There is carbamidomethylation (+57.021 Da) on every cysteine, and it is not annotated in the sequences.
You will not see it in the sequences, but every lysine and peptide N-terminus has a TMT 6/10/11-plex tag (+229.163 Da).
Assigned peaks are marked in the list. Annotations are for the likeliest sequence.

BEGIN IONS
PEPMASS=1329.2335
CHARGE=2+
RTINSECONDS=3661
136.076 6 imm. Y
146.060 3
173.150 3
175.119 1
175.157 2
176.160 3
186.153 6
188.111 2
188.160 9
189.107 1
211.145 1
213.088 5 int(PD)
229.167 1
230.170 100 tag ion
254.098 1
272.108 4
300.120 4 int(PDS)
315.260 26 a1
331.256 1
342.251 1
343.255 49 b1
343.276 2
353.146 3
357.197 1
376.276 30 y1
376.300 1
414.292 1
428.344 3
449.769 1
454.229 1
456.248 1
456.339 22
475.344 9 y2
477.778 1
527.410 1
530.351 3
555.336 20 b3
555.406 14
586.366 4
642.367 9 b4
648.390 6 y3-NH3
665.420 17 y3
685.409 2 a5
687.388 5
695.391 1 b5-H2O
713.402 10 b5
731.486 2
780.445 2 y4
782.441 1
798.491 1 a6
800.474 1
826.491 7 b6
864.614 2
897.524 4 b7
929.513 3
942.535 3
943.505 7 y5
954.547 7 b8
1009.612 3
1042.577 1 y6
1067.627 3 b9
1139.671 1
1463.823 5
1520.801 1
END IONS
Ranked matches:
1. LPDSALAGLAYSNLVYDW[Trp->Kynurenin]VK (90%)
Modified residues: oxidation to kynurenine on W18
Chemical formula: C118[13C]8H195N25[15N]2O35
Calculated mass: 2656.4518 Da
Precursor mass error: +0.2 ppm
Share of listed intensity explained: 72%
Bonds covered: 14 of 19
From protein: Protein-cysteine N-palmitoyltransferase HHAT-like protein (Hhatl, Q9D1G3)
Location: 282-301
Protein's organism: Mus musculus
Observed mass: 2656.452 Da

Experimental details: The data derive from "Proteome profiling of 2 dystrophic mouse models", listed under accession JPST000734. The sample is from Mus musculus. Digestion was done with trypsin. Precursors were fragmented using HCD; instrument: Q Exactive.